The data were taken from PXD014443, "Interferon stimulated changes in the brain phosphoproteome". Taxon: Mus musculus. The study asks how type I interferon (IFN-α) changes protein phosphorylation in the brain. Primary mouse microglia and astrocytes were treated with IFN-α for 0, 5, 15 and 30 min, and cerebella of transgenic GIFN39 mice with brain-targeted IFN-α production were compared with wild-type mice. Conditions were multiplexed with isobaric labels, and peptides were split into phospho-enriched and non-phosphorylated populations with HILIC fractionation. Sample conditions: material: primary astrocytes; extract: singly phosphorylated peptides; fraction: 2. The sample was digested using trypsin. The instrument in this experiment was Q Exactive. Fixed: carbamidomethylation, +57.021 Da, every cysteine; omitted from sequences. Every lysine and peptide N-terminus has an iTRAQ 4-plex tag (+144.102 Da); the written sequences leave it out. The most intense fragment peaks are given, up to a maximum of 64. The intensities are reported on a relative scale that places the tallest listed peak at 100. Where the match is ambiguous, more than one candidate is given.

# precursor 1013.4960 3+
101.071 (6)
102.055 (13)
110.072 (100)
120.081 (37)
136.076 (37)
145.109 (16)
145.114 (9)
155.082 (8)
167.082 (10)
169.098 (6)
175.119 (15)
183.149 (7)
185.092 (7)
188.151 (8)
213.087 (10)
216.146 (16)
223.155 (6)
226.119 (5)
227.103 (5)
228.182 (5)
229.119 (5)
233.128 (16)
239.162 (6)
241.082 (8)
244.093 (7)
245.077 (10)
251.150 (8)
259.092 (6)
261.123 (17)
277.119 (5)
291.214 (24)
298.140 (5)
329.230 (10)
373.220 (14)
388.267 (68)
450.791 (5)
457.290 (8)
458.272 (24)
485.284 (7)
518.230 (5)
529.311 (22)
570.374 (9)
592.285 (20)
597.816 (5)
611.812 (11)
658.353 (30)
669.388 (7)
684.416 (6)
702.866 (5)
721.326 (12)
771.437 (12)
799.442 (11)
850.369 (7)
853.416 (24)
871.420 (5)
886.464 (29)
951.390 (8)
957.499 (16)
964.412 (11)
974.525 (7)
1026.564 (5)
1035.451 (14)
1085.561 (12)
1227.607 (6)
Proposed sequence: ALEAELDAQHLSETFDNIDNLS[Phospho]PK
Reliability: very high
Next best: n/a
Mods: phosphorylation on S22; Molecular formula: C123[13C]6H205N32[15N]2O48P; Error: +4.5 ppm; Intensity explained: 59%; Bonds covered: 12 of 23; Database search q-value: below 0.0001; From protein: Adenomatous polyposis coli protein (Apc, Q61315); Protein positions: 757-780
Annotated peaks:
101.071 (6) immonium Q
102.055 (13) immonium E
110.072 (100) immonium H
120.081 (37) immonium F
136.076 (37) unknown
145.109 (16) whole tag
145.114 (9) unknown
155.082 (8) unknown
167.082 (10) unknown
169.098 (6) unknown
175.119 (15) unknown
183.149 (7) unknown
185.092 (7) unknown
188.151 (8) a(1)
213.087 (10) unknown
216.146 (16) b(1)
223.155 (6) internal-HL-CO
226.119 (5) unknown
227.103 (5) unknown
228.182 (5) unknown
229.119 (5) internal-LD
233.128 (16) unknown
239.162 (6) unknown
241.082 (8) unknown
244.093 (7) unknown
245.077 (10) unknown
251.150 (8) internal-HL
259.092 (6) unknown
261.123 (17) unknown
277.119 (5) unknown
291.214 (24) y(1)
298.140 (5) unknown
329.230 (10) b(2)
373.220 (14) unknown
388.267 (68) y(2)
450.791 (5) unknown
457.290 (8) y(3)-H3PO4
458.272 (24) b(3)
485.284 (7) unknown
518.230 (5) unknown
529.311 (22) b(4)
570.374 (9) y(4)-H3PO4
592.285 (20) unknown
597.816 (5) unknown
611.812 (11) b(10)++
658.353 (30) b(5)
669.388 (7) unknown
684.416 (6) y(5)-H3PO4
702.866 (5) b(12)-H2O++
721.326 (12) unknown
771.437 (12) b(6)
799.442 (11) y(6)-H3PO4
850.369 (7) unknown
853.416 (24) unknown
871.420 (5) unknown
886.464 (29) b(7)
951.390 (8) unknown
957.499 (16) b(8)
964.412 (11) unknown
974.525 (7) unknown
1026.564 (5) y(8)-H3PO4
1035.451 (14) unknown
1085.561 (12) b(9)
1227.607 (6) unknown